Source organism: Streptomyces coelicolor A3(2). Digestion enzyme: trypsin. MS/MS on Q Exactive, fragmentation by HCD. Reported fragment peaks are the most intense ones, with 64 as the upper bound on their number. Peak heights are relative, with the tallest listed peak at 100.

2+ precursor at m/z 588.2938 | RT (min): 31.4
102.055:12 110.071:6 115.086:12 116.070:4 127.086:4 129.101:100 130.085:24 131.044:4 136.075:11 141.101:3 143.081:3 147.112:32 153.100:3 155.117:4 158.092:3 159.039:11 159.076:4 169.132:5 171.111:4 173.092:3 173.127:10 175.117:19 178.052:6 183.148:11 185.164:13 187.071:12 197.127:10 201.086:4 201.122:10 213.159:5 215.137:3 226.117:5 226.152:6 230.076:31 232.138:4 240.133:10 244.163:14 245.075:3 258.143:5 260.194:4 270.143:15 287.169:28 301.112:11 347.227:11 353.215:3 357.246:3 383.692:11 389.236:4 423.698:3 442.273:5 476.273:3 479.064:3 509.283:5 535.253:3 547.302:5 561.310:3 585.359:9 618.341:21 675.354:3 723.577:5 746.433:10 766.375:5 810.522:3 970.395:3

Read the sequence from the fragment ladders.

At charge 2+, a precursor m/z of 588.2938 gives a neutral mass of 1174.573 Da.

Reading the y ions from the C-terminus, with water plus a proton (19.018) as the start:
y1 147.112: +128.094 = K
y2 260.194: +113.082 = L/I
y3 347.227: +87.033 = S
y4 476.273: +129.046 = E
y5 547.302: +71.029 = A
y6 618.341: +71.039 = A
y7 746.433: +128.092 = K
From the last y ion to the intact peptide (MH+): 429.15 = an open gap

Reading from the N-terminal end, the b series starts at a proton (1.007):
b1 159.039: +158.032 = D with the terminal +43.01
b2 230.076: +71.037 = A
b3 301.112: +71.036 = A

b 301.112 plus y 746.433 differs from the neutral mass plus two protons by 129.04 = E

This spectrum was matched to [Carbamyl]-DAAEKAAESLK, which has a computed mass of 1174.583 Da. Caveat: nothing in these steps tells L from I.

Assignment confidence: probable, 90%
Fragment matches:
mz,ion
102.055,imm E
129.101,y1-H2O+
130.085,y1-NH3+
131.044,a1+
147.112,y1+
159.039,b1+
230.076,b2+
260.194,y2+
301.112,b3+
347.227,y3+
476.273,y4+
509.283,y10++
547.302,y5+
618.341,y6+
746.433,y7+